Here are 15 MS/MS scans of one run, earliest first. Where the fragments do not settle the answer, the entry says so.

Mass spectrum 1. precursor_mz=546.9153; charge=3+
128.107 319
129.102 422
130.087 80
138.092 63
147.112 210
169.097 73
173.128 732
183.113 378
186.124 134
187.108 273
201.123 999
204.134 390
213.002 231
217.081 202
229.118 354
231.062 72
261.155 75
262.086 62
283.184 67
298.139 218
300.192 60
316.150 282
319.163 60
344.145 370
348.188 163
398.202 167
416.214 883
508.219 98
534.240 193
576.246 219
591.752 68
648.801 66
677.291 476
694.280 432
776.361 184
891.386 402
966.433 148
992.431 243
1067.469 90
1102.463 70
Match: LDDLDTSK(+57.02)GEC(+57.02)SGGK
Assignment confidence: likely
Fragment ions:
128.107 319 n/a
129.102 422 y1-H2O
130.087 80 y1-NH3
138.092 63 n/a
147.112 210 y1
169.097 73 n/a
173.128 732 n/a
183.113 378 n/a
186.124 134 y2-H2O
187.108 273 y2-NH3
201.123 999 a2
204.134 390 y2
213.002 231 n/a
217.081 202 int. DT
229.118 354 b2
231.062 72 int. DD
261.155 75 y3
262.086 62 n/a
283.184 67 n/a
298.139 218 n/a
300.192 60 n/a
316.150 282 a3
319.163 60 n/a
344.145 370 b3
348.188 163 y4
398.202 167 n/a
416.214 883 n/a
508.219 98 y5
534.240 193 y10^2
576.246 219 n/a
591.752 68 y11^2
648.801 66 n/a
677.291 476 n/a
694.280 432 y7
776.361 184 n/a
891.386 402 n/a
966.433 148 y9
992.431 243 n/a
1067.469 90 y10
1102.463 70 n/a

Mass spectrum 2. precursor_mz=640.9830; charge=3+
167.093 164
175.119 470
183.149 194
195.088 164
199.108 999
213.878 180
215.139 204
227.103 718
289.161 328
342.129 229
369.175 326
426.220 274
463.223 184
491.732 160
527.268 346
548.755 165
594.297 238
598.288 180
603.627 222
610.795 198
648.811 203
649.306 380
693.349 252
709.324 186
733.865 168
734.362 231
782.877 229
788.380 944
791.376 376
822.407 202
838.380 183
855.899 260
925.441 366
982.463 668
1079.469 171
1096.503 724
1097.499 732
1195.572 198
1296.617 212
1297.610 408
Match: IPEN(+0.98)GITVNGHFNTHNR
Assignment confidence: probable
Theoretical neutral mass: 1919.9238 Da
Protein's organism: Dreissena polymorpha
Fragment ions:
167.093 164 int. GH-CO
175.119 470 y1
183.149 194 a2
195.088 164 int. GH
199.108 999 int. PE-CO
213.878 180 n/a
215.139 204 int. IT
227.103 718 int. PE
289.161 328 y2
342.129 229 int. PEN(+0.98)
369.175 326 n/a
426.220 274 y3
463.223 184 y7^2
491.732 160 y8^2
527.268 346 y4
548.755 165 y9^2
594.297 238 n/a
598.288 180 y10^2
603.627 222 n/a
610.795 198 n/a
648.811 203 y11^2
649.306 380 n/a
693.349 252 n/a
709.324 186 n/a
733.865 168 y13^2
734.362 231 y13^2+i
782.877 229 n/a
788.380 944 y6
791.376 376 y14^2
822.407 202 n/a
838.380 183 n/a
855.899 260 y15^2
925.441 366 y7
982.463 668 y8
1079.469 171 y9-NH3
1096.503 724 y9
1097.499 732 y9+i
1195.572 198 y10
1296.617 212 y11
1297.610 408 n/a

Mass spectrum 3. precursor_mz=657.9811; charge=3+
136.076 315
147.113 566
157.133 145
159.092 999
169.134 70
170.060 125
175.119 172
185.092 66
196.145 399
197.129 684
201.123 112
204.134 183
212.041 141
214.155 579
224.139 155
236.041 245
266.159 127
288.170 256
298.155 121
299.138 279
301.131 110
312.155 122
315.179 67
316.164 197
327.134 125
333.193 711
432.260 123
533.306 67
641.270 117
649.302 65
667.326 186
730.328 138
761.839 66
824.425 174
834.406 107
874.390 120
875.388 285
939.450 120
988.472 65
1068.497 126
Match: QISM(+15.99)YHKEDGSFTVWK
Assignment confidence: likely
Fragment ions:
136.076 315 imm(Y)
147.113 566 y1
157.133 145 n/a
159.092 999 imm(W)
169.134 70 n/a
170.060 125 n/a
175.119 172 n/a
185.092 66 n/a
196.145 399 n/a
197.129 684 n/a
201.123 112 int. IS
204.134 183 n/a
212.041 141 n/a
214.155 579 a2
224.139 155 b2-H2O
236.041 245 n/a
266.159 127 int. HK
288.170 256 n/a
298.155 121 n/a
299.138 279 n/a
301.131 110 int. YH
312.155 122 b3-NH3
315.179 67 y2-H2O
316.164 197 y2-NH3
327.134 125 n/a
333.193 711 y2
432.260 123 y3
533.306 67 y4
641.270 117 n/a
649.302 65 n/a
667.326 186 y11^2
730.328 138 n/a
761.839 66 b13-H2O^2
824.425 174 y7
834.406 107 n/a
874.390 120 n/a
875.388 285 n/a
939.450 120 y8
988.472 65 n/a
1068.497 126 y9

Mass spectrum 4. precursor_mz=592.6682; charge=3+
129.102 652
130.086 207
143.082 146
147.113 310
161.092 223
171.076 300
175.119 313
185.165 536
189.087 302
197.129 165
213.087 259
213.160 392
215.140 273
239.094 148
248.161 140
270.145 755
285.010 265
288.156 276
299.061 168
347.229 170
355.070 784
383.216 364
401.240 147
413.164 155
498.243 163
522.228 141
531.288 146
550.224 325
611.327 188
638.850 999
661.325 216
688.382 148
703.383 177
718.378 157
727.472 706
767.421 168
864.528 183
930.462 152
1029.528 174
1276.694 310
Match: STVIVPDAEHPLAVSIK
Assignment confidence: likely
Fragment ions:
129.102 652 y1-H2O
130.086 207 y1-NH3
143.082 146 n/a
147.113 310 y1
161.092 223 a2
171.076 300 b2-H2O
175.119 313 n/a
185.165 536 int. VI-CO
189.087 302 b2
197.129 165 int. VP
213.087 259 int. PD
213.160 392 int. VI
215.140 273 y4-NH3^2
239.094 148 n/a
248.161 140 n/a
270.145 755 b3-H2O
285.010 265 n/a
288.156 276 b3
299.061 168 n/a
347.229 170 y3
355.070 784 n/a
383.216 364 n/a
401.240 147 b4
413.164 155 int. PDAE
498.243 163 n/a
522.228 141 n/a
531.288 146 n/a
550.224 325 int. PDAEH
611.327 188 n/a
638.850 999 y12^2
661.325 216 n/a
688.382 148 y13^2
703.383 177 n/a
718.378 157 n/a
727.472 706 y7
767.421 168 n/a
864.528 183 y8
930.462 152 n/a
1029.528 174 n/a
1276.694 310 y12

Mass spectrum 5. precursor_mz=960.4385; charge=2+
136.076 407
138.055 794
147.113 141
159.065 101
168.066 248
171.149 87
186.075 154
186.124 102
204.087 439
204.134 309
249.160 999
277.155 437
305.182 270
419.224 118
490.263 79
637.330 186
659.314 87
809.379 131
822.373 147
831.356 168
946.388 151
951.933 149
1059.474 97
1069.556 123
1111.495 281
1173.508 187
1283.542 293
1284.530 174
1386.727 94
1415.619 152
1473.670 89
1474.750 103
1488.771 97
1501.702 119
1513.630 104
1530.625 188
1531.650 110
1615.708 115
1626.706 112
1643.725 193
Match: YILDNQNLDGDFANTGK, carrying a sodium ion in place of a proton (+21.982 Da) at an undetermined site
Assignment confidence: probable
Protein's organism: Dreissena polymorpha
Fragment ions:
136.076 407 imm(Y)
138.055 794 n/a
147.113 141 y1
159.065 101 n/a
168.066 248 n/a
171.149 87 n/a
186.075 154 n/a
186.124 102 y2-H2O
204.087 439 n/a
204.134 309 y2
249.160 999 a2
277.155 437 b2
305.182 270 y3
419.224 118 y4
490.263 79 y5
637.330 186 y6
659.314 87 n/a
809.379 131 y8
822.373 147 y15^2
831.356 168 n/a
946.388 151 y9
951.933 149 precursor-NH3^2
1059.474 97 y10
1069.556 123 n/a
1111.495 281 b9
1173.508 187 y11
1283.542 293 b11
1284.530 174 n/a
1386.727 94 n/a
1415.619 152 y13
1473.670 89 n/a
1474.750 103 n/a
1488.771 97 n/a
1501.702 119 n/a
1513.630 104 y14-NH3
1530.625 188 n/a
1531.650 110 n/a
1615.708 115 b14
1626.706 112 y15-NH3
1643.725 193 y15

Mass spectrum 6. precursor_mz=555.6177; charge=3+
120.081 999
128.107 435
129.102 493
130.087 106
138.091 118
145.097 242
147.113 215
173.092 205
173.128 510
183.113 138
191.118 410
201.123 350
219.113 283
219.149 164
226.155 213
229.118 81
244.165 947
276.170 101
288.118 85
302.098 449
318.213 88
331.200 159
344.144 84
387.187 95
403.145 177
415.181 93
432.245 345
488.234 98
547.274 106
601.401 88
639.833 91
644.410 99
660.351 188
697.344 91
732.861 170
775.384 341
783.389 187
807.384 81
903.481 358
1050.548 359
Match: VTADDLFKDIDTSPK
Assignment confidence: likely
Fragment ions:
120.081 999 imm(F)
128.107 435 n/a
129.102 493 y1-H2O
130.087 106 y1-NH3
138.091 118 n/a
145.097 242 int. TA-CO
147.113 215 y1
173.092 205 int. TA
173.128 510 a2
183.113 138 b2-H2O
191.118 410 n/a
201.123 350 b2
219.113 283 n/a
219.149 164 n/a
226.155 213 y2-H2O
229.118 81 int. DL
244.165 947 y2
276.170 101 int. FK
288.118 85 int. TAD
302.098 449 int. ADD
318.213 88 n/a
331.200 159 y3
344.144 84 int. DDL
387.187 95 b4
403.145 177 int. TADD
415.181 93 int. ADDL
432.245 345 y4
488.234 98 n/a
547.274 106 y5
601.401 88 n/a
639.833 91 y11^2
644.410 99 n/a
660.351 188 y6
697.344 91 y12^2
732.861 170 y13^2
775.384 341 y7
783.389 187 y14^2
807.384 81 n/a
903.481 358 y8
1050.548 359 y9

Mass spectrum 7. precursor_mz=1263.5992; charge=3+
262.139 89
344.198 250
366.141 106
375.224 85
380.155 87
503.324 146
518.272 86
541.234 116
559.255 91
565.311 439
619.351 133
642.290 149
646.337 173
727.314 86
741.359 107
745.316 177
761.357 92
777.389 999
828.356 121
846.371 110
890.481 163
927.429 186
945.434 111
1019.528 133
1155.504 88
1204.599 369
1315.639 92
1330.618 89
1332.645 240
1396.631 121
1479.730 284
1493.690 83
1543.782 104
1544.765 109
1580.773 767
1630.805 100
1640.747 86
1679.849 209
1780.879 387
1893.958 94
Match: YLDKVTYMC(+57.02)LDAYELKGNNVLQC(+57.02)AYDGAWQGK via the M+2 peak
Assignment confidence: possible
Fragment ions:
262.139 89 n/a
344.198 250 n/a
366.141 106 n/a
375.224 85 n/a
380.155 87 n/a
503.324 146 n/a
518.272 86 y4
541.234 116 n/a
559.255 91 n/a
565.311 439 n/a
619.351 133 b5
642.290 149 y11^2
646.337 173 y6
727.314 86 n/a
741.359 107 n/a
745.316 177 n/a
761.357 92 y7
777.389 999 n/a
828.356 121 n/a
846.371 110 n/a
890.481 163 n/a
927.429 186 n/a
945.434 111 n/a
1019.528 133 n/a
1155.504 88 y10
1204.599 369 n/a
1315.639 92 n/a
1330.618 89 n/a
1332.645 240 n/a
1396.631 121 y12
1479.730 284 n/a
1493.690 83 n/a
1543.782 104 n/a
1544.765 109 n/a
1580.773 767 n/a
1630.805 100 n/a
1640.747 86 n/a
1679.849 209 n/a
1780.879 387 n/a
1893.958 94 n/a

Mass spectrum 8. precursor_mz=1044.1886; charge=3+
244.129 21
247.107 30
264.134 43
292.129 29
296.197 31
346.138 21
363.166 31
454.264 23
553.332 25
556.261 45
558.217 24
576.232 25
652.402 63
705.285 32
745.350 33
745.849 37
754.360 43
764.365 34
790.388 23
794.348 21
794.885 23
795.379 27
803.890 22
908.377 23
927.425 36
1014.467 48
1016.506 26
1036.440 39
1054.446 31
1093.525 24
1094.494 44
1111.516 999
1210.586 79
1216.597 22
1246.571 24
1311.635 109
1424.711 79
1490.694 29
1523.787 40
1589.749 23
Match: QYAETFADQPIKDVVITVPSYFNQAER via the M+1 peak
Assignment confidence: probable
Theoretical neutral mass: 3128.5455 Da
Protein's organism: Dreissena polymorpha
Fragment ions:
244.129 21 int. KD
247.107 30 n/a
264.134 43 a2
292.129 29 b2
296.197 31 n/a
346.138 21 b3-NH3
363.166 31 b3
454.264 23 int. PIKD
553.332 25 int. PIKDV
556.261 45 y9^2
558.217 24 n/a
576.232 25 b5-NH3
652.402 63 int. PIKDVV
705.285 32 n/a
745.350 33 b13-H2O^2
745.849 37 b13-NH3^2
754.360 43 b13^2
764.365 34 y6
790.388 23 n/a
794.348 21 n/a
794.885 23 b14-H2O^2
795.379 27 b14-NH3^2
803.890 22 b14^2
908.377 23 b8-H2O
927.425 36 y7
1014.467 48 y8
1016.506 26 n/a
1036.440 39 b9-H2O
1054.446 31 b9
1093.525 24 n/a
1094.494 44 y9-NH3
1111.516 999 y9
1210.586 79 y10
1216.597 22 n/a
1246.571 24 b11-H2O
1311.635 109 y11
1424.711 79 y12
1490.694 29 n/a
1523.787 40 y13
1589.749 23 b14-NH3

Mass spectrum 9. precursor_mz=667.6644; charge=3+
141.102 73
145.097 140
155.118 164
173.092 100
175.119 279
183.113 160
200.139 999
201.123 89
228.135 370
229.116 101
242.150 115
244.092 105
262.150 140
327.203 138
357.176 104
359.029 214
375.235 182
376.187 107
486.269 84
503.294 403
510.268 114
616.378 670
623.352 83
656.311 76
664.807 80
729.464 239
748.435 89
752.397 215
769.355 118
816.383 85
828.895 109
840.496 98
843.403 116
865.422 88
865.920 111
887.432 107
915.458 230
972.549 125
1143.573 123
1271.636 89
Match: unidentified

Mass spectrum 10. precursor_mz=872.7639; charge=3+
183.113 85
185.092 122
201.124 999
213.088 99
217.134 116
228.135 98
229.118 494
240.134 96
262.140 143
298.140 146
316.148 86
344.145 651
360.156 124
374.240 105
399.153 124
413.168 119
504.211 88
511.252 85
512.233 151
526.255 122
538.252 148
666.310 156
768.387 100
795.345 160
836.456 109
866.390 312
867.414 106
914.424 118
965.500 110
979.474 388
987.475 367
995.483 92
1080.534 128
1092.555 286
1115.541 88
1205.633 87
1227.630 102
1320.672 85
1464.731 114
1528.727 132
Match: DLDLSVPDYQKDIILAEQFEDK with a sodium ion in place of a proton (+21.982 Da); the site is not settled
Assignment confidence: probable
Protein's organism: Dreissena polymorpha
Fragment ions:
183.113 85 n/a
185.092 122 int. PD-CO
201.124 999 a2
213.088 99 int. PD
217.134 116 n/a
228.135 98 n/a
229.118 494 b2
240.134 96 n/a
262.140 143 y2
298.140 146 n/a
316.148 86 a3
344.145 651 b3
360.156 124 n/a
374.240 105 n/a
399.153 124 n/a
413.168 119 n/a
504.211 88 int. PDYQ
511.252 85 n/a
512.233 151 n/a
526.255 122 b5-H2O
538.252 148 y4
666.310 156 y5
768.387 100 n/a
795.345 160 y6
836.456 109 n/a
866.390 312 y7
867.414 106 n/a
914.424 118 n/a
965.500 110 n/a
979.474 388 y8
987.475 367 y16^2
995.483 92 n/a
1080.534 128 y18^2
1092.555 286 y9
1115.541 88 n/a
1205.633 87 y10
1227.630 102 n/a
1320.672 85 n/a
1464.731 114 n/a
1528.727 132 n/a

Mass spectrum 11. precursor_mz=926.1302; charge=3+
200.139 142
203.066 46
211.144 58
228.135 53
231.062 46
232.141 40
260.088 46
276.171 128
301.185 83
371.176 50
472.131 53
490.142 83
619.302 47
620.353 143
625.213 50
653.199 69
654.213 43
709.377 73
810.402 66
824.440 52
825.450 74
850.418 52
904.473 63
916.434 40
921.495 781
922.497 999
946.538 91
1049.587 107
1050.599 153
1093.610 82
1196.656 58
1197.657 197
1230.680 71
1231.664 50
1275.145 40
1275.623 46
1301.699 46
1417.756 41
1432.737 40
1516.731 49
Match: QVPLC(+57.02)QC(+57.02)TATLAMAHFFSANILGPK via the M+1 peak
Assignment confidence: probable
Theoretical neutral mass: 2774.3706 Da
Protein's organism: Dreissena polymorpha
Fragment ions:
200.139 142 a2
203.066 46 n/a
211.144 58 n/a
228.135 53 b2
231.062 46 n/a
232.141 40 n/a
260.088 46 n/a
276.171 128 n/a
301.185 83 y3
371.176 50 n/a
472.131 53 n/a
490.142 83 n/a
619.302 47 n/a
620.353 143 n/a
625.213 50 n/a
653.199 69 n/a
654.213 43 n/a
709.377 73 n/a
810.402 66 n/a
824.440 52 n/a
825.450 74 n/a
850.418 52 n/a
904.473 63 n/a
916.434 40 n/a
921.495 781 n/a
922.497 999 n/a
946.538 91 y9
1049.587 107 n/a
1050.599 153 n/a
1093.610 82 y10
1196.656 58 n/a
1197.657 197 n/a
1230.680 71 y11
1231.664 50 n/a
1275.145 40 n/a
1275.623 46 n/a
1301.699 46 y12
1417.756 41 n/a
1432.737 40 y13
1516.731 49 n/a

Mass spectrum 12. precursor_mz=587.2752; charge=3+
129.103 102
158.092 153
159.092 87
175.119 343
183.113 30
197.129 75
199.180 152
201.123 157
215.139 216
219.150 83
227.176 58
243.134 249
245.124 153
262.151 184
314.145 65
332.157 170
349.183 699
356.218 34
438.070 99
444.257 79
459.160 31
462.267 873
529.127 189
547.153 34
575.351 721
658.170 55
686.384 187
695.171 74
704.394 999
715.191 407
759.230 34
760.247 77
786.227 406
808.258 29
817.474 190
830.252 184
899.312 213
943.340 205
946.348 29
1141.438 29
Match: FVGTDEGALIEILSSR with an iron(III) ion in place of three protons (+52.911 Da) (unlocalised)
Assignment confidence: probable
Fragment ions:
129.103 102 n/a
158.092 153 y1-NH3
159.092 87 n/a
175.119 343 y1
183.113 30 int. LS-H2O
197.129 75 n/a
199.180 152 int. LI-CO
201.123 157 int. LS
215.139 216 int. IE-CO
219.150 83 a2
227.176 58 int. LI
243.134 249 int. IE
245.124 153 y2-NH3
262.151 184 y2
314.145 65 n/a
332.157 170 y3-NH3
349.183 699 y3
356.218 34 int. LIE
438.070 99 n/a
444.257 79 y4-H2O
459.160 31 n/a
462.267 873 y4
529.127 189 n/a
547.153 34 n/a
575.351 721 y5
658.170 55 n/a
686.384 187 y6-H2O
695.171 74 n/a
704.394 999 y6
715.191 407 n/a
759.230 34 n/a
760.247 77 n/a
786.227 406 n/a
808.258 29 n/a
817.474 190 y7
830.252 184 b8
899.312 213 n/a
943.340 205 b9
946.348 29 n/a
1141.438 29 n/a

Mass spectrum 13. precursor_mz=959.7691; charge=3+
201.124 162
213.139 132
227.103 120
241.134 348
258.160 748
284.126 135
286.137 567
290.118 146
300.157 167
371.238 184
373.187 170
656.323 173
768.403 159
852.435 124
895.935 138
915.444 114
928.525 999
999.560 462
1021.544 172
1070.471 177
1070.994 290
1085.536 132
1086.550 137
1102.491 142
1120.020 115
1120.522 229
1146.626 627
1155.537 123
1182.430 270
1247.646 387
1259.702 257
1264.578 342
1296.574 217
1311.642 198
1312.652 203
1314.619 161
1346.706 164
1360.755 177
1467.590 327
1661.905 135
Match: WVSMAVFSDGSYDVPEGLM(+15.99)YSFPVR and a sodium ion in place of a proton (+21.982 Da), position not fixed by the fragments
Assignment confidence: possible
Fragment ions:
201.124 162 n/a
213.139 132 n/a
227.103 120 n/a
241.134 348 n/a
258.160 748 a2
284.126 135 int. PEG
286.137 567 n/a
290.118 146 int. SMA
300.157 167 int. EGL
371.238 184 y3
373.187 170 b3
656.323 173 y11^2
768.403 159 y6
852.435 124 n/a
895.935 138 n/a
915.444 114 y7
928.525 999 n/a
999.560 462 n/a
1021.544 172 y9-CH4SO
1070.471 177 n/a
1070.994 290 n/a
1085.536 132 y9
1086.550 137 n/a
1102.491 142 y19^2
1120.020 115 n/a
1120.522 229 n/a
1146.626 627 n/a
1155.537 123 n/a
1182.430 270 n/a
1247.646 387 y11-CH4SO
1259.702 257 n/a
1264.578 342 y23-CH4SO^2
1296.574 217 y23^2
1311.642 198 y11
1312.652 203 y11+i
1314.619 161 n/a
1346.706 164 y12-CH4SO
1360.755 177 n/a
1467.590 327 b13
1661.905 135 n/a

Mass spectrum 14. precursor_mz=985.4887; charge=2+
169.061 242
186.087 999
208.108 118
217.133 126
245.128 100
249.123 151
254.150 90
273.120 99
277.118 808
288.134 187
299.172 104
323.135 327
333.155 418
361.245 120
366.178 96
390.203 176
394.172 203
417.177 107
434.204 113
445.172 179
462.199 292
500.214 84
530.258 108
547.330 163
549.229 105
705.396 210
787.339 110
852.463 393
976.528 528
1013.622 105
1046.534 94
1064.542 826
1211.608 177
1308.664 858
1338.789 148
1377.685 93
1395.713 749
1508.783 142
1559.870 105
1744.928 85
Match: GQFEISPFPDFGTWTIK
Assignment confidence: likely
Fragment ions:
169.061 242 b2-NH3
186.087 999 b2
208.108 118 n/a
217.133 126 int. PF-CO
245.128 100 int. PF
249.123 151 int. FE-CO
254.150 90 n/a
273.120 99 n/a
277.118 808 int. FE
288.134 187 int. TW
299.172 104 n/a
323.135 327 n/a
333.155 418 b3
361.245 120 y3
366.178 96 n/a
390.203 176 int. FEI
394.172 203 n/a
417.177 107 int. PDFG
434.204 113 a4
445.172 179 b4-NH3
462.199 292 b4
500.214 84 n/a
530.258 108 n/a
547.330 163 y4
549.229 105 n/a
705.396 210 y6
787.339 110 n/a
852.463 393 y7
976.528 528 n/a
1013.622 105 n/a
1046.534 94 y9-H2O
1064.542 826 y9
1211.608 177 y10
1308.664 858 y11
1338.789 148 n/a
1377.685 93 y12-H2O
1395.713 749 n/a
1508.783 142 y13
1559.870 105 n/a
1744.928 85 n/a

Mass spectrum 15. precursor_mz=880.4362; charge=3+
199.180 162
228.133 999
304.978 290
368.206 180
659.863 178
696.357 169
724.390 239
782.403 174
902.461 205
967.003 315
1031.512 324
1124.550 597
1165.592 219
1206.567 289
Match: INYWEEIQDEVISWLYRPRE via the M+1 peak
Assignment confidence: probable
Theoretical neutral mass: 2637.2864 Da
Protein's organism: Dreissena polymorpha
Fragment ions:
199.180 162 n/a
228.133 999 b2
304.978 290 n/a
368.206 180 n/a
659.863 178 y10^2
696.357 169 n/a
724.390 239 y11^2
782.403 174 n/a
902.461 205 y14^2
967.003 315 n/a
1031.512 324 y16^2
1124.550 597 y17^2
1165.592 219 n/a
1206.567 289 n/a

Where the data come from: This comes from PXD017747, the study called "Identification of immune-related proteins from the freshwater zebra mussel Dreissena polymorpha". The biological source of the sample is Dreissena polymorpha. Proteins were cut into peptides with trypsin. These spectra were measured on Q Exactive HF.